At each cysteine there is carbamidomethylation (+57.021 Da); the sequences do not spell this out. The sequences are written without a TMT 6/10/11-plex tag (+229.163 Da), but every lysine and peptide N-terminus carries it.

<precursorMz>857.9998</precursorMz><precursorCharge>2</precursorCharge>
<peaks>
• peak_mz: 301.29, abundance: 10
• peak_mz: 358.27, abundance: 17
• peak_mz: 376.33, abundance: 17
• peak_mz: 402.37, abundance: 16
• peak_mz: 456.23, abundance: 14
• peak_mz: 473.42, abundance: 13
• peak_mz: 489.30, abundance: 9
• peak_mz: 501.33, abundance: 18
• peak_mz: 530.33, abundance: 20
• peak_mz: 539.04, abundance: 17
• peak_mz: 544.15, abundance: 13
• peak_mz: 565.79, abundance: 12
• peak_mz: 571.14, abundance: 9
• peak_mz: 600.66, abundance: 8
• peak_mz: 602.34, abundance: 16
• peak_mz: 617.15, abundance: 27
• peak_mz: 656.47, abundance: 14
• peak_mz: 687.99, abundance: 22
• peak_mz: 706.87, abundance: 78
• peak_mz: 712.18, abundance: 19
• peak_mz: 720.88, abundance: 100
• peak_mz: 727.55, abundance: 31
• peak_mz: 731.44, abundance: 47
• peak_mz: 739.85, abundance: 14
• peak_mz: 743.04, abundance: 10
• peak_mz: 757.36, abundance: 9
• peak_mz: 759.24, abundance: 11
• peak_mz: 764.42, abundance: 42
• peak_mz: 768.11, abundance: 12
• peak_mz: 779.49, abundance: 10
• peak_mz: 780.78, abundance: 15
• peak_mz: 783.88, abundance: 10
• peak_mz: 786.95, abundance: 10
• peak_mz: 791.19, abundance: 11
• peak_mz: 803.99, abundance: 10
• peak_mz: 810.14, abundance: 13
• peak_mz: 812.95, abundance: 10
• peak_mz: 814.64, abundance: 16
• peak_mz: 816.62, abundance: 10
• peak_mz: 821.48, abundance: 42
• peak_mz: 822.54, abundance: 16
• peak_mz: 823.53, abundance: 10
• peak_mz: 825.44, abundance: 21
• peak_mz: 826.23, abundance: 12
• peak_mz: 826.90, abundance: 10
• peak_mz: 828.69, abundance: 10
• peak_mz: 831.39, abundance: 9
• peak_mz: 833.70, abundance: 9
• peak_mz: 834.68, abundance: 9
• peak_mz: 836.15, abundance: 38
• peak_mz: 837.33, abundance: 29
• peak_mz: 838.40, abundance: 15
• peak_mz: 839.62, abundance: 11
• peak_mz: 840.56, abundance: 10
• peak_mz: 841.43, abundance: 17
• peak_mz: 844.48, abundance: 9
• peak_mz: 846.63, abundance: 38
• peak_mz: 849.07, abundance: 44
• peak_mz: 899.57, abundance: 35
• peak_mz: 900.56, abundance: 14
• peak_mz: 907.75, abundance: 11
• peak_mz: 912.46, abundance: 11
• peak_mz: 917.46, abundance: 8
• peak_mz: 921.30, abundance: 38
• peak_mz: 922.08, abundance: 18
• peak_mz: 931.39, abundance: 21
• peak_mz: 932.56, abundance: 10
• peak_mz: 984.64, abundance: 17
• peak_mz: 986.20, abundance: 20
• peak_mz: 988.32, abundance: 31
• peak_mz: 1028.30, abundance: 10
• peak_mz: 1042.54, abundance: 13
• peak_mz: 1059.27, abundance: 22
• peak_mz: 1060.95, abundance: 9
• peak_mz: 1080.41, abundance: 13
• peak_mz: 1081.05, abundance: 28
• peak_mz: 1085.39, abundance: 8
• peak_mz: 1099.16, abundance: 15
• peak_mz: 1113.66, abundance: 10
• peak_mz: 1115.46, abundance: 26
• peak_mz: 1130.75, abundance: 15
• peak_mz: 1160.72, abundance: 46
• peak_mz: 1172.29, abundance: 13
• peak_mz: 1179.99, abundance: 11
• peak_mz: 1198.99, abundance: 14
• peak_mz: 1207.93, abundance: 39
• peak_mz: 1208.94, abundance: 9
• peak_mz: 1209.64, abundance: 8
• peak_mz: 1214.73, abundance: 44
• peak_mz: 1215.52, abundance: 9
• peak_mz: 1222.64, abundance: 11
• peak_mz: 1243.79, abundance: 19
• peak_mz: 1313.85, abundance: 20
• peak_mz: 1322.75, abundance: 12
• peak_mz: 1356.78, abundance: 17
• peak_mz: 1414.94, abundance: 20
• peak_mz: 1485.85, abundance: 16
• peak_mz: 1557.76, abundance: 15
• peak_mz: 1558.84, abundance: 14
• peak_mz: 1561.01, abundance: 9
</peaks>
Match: ATVTEQEAAILALR (very strong, 99%)
PTMs: only the fixed ones | Chemical formula: C72[13C]4H132N19[15N]O24 | Calculated mass: 1713.9828 Da | Bond coverage: 10 of 13 | Protein's organism: Paratrimastix pyriformis | Measured neutral mass: 1713.985 Da | Order not fixed by the main ion series: Q6-E7, A12-R14
Fragment assignments:
656.47,y_6
727.55,y_7
984.64,y_9
1113.66,y_10
1214.73,y_11
1313.85,y_12
1414.94,y_13
301.29,b_1
402.37,b_2
501.33,b_3
602.34,b_4
731.44,b_5
988.32,b_7
1130.75,b_9
1243.79,b_10
1356.78,b_11
841.43,b_6-H2O
1042.54,b_8-NH3
473.42,a_3
849.07,prec-H2O++

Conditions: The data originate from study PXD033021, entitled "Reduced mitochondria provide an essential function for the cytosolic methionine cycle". The specimen is from Paratrimastix pyriformis. Conditions of this sample: material: cells; tmt channels: differential centrifugation subcellular fractions (LOPIT). Protein cleavage by trypsin. Spectra were acquired by CID fragmentation; the instrument was Orbitrap Fusion. Fragment m/z values are accurate only to about 0.5.